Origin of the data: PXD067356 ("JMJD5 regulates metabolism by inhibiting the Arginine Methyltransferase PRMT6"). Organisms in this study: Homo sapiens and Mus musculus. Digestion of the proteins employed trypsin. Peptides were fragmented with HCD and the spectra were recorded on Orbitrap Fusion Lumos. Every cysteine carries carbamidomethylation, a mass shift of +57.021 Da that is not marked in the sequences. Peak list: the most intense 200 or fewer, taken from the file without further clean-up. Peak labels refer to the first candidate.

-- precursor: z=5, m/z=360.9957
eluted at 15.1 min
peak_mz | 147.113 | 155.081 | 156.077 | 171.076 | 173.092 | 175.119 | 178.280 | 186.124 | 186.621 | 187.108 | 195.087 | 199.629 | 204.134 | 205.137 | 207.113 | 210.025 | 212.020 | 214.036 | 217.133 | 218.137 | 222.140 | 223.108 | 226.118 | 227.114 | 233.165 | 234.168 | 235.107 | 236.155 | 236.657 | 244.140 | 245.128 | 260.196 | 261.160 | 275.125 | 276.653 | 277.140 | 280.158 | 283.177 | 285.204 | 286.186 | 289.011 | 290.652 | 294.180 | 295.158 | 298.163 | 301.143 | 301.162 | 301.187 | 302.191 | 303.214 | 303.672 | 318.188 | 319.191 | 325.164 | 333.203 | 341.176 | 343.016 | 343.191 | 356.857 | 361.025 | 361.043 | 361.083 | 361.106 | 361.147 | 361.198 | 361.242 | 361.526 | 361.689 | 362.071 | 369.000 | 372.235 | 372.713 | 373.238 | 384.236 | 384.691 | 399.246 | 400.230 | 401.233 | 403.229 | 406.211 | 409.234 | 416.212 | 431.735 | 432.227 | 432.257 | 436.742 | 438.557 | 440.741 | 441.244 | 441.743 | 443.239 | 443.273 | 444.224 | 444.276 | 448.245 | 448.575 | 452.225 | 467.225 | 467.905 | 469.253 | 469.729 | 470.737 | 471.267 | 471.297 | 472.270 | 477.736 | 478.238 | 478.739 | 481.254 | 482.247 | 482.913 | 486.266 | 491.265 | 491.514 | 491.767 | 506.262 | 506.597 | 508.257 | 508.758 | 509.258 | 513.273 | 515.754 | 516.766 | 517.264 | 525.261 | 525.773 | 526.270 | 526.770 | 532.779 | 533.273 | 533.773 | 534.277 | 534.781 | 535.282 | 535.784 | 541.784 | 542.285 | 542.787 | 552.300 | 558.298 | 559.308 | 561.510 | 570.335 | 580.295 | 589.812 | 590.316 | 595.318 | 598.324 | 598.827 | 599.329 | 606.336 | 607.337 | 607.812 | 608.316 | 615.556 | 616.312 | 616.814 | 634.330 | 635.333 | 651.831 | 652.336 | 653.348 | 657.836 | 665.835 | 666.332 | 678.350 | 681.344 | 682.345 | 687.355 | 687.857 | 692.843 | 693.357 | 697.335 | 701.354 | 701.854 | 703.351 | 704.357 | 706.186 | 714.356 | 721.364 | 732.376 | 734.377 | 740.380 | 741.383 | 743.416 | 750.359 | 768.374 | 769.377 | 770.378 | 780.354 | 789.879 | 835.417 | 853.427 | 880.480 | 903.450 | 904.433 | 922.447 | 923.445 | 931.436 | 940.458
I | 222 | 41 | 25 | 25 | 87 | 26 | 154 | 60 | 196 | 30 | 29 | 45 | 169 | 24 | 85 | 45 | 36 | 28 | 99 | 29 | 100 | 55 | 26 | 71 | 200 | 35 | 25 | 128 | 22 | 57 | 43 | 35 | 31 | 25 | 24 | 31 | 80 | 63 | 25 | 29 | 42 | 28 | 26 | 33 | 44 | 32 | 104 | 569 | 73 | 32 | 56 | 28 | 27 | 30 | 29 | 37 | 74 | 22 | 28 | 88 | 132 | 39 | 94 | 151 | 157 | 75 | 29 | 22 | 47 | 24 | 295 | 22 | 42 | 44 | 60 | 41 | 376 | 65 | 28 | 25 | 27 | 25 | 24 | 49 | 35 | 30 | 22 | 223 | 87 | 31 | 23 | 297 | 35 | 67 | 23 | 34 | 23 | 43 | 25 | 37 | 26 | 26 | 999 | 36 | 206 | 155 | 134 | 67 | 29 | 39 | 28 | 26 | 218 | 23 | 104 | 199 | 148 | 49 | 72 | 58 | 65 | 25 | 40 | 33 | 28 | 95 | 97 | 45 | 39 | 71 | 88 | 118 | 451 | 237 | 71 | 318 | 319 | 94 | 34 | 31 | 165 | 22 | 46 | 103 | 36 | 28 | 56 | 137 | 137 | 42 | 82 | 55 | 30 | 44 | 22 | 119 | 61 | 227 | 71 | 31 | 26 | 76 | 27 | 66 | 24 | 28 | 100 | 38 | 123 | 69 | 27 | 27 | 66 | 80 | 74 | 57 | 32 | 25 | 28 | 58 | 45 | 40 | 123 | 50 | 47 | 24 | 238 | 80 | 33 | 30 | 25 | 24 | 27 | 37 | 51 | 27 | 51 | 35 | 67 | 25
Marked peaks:
* 147.113 = y1
* 204.134 = y2
* 301.187 = y3
* 486.266 = y5
* 743.416 = y7
* 880.480 = y8
* 440.741 = y8^2+
* 491.265 = y9^2+
* 534.781 = y10^2+
* 356.857 = y10^3+
* 616.312 = y11^2+
* 651.831 = y12^2+
* 187.108 = b2
* 400.230 = b4
* 570.335 = b6
* 533.273 = b15^3+
* 186.124 = y2-18
* 283.177 = y3-18
* 431.735 = y8-18^2+
* 432.227 = y8-17^2+
* 525.773 = y10-18^2+
* 526.270 = y10-17^2+
* 721.364 = y14-17^2+
* 372.235 = a4
* 226.118 = internal APG
* 301.162 = internal SRG
* 384.236 = internal RGVA
* 443.239 = internal RTNA
* 482.247 = internal STHR
* 509.258 = internal HRTN
* 205.137 = y2 isotope
* 302.191 = y3 isotope
* 373.238 = a4 isotope
* 401.233 = b4 isotope
* 441.244 = y8^2+ isotope
* 441.743 = y8^2+ 2nd isotope
* 491.767 = y9^2+ isotope
* 526.770 = y10-17^2+ isotope
* 535.282 = y10^2+ isotope
* 535.784 = y10^2+ 2nd isotope
* 616.814 = y11^2+ isotope
* 652.336 = y12^2+ isotope
Plausible peptides:
- VSRGVAYSTHRTNAPGK | almost certain, 99%
Molecular formula: C76H125N27O24 | Share of listed intensity explained: 29% | Bond coverage: 12 of 16 | Protein: Rho guanine nucleotide exchange factor TIAM2 (TIAM2, Q8IVF5) | Position in protein: 85-101 | Taxon: Homo sapiens | Order not fixed by the main ion series: V1-S2, R3-G4, R11-T12, N13-A14